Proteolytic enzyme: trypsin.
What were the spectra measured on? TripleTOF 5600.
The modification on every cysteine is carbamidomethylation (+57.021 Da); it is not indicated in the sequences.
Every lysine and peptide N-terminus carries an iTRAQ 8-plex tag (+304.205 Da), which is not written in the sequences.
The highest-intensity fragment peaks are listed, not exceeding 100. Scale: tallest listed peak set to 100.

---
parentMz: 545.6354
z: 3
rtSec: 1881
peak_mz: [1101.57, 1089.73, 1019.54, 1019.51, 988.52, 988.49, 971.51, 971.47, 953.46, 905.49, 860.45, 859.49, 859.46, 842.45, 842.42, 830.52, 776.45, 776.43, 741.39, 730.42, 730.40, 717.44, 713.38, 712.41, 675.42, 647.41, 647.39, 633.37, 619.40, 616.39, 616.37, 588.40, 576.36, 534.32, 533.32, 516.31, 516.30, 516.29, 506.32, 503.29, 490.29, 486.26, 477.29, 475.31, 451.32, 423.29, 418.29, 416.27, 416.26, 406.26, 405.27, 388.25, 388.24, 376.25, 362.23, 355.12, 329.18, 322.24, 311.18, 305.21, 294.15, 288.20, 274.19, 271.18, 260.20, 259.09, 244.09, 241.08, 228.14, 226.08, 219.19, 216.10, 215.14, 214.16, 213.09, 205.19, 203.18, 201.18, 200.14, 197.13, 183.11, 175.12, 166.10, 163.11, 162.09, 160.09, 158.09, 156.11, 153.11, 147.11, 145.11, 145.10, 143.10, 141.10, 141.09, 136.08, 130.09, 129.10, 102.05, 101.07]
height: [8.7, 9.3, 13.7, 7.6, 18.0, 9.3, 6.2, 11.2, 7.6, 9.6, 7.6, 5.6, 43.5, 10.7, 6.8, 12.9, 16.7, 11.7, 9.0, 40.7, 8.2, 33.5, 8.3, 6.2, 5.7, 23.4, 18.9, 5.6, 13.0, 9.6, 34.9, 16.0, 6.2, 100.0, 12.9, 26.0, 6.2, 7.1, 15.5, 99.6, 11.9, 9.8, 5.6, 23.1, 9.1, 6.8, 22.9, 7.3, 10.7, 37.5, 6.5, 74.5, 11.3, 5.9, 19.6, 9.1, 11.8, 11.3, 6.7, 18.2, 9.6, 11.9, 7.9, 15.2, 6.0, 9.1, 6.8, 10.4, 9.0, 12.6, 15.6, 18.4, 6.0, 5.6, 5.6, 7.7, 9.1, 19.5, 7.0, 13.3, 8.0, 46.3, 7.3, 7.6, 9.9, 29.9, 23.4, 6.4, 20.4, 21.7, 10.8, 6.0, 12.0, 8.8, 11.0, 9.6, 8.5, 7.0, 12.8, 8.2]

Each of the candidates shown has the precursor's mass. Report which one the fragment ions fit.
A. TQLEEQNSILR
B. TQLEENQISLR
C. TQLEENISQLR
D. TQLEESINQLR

(C)
Matching the b and y ions to the spectrum gives 11 for A, 13 for B, 15 for C and 12 for D.

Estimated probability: 99%
Ions assigned:
- y1, 175.12
- y2, 288.20
- y3, 416.26
- y4, 503.29
- y5, 616.37
- y6, 730.42
- y7, 859.46
- y8, 988.52
- y9, 1101.57
- b1, 406.26
- b2, 534.32
- b3, 647.41
- b4, 776.45
- b5, 905.49
- b6, 1019.54
- y1-NH3, 158.09
- y2-NH3, 271.18
- y4-NH3, 486.26
- y6-H2O, 712.41
- y6-NH3, 713.38
- y7-NH3, 842.45
- y8-NH3, 971.47
- b2-H2O, 516.31
- a2, 506.32
- a3, 619.40
- internal NI-CO, 200.14
- internal SQ, 216.10
- internal EN-H2O, 226.08
- internal NI, 228.14
- internal EE-H2O, 241.08
- internal EN, 244.09
- internal EE, 259.09
- internal ISQ, 329.18
- immonium E, 102.05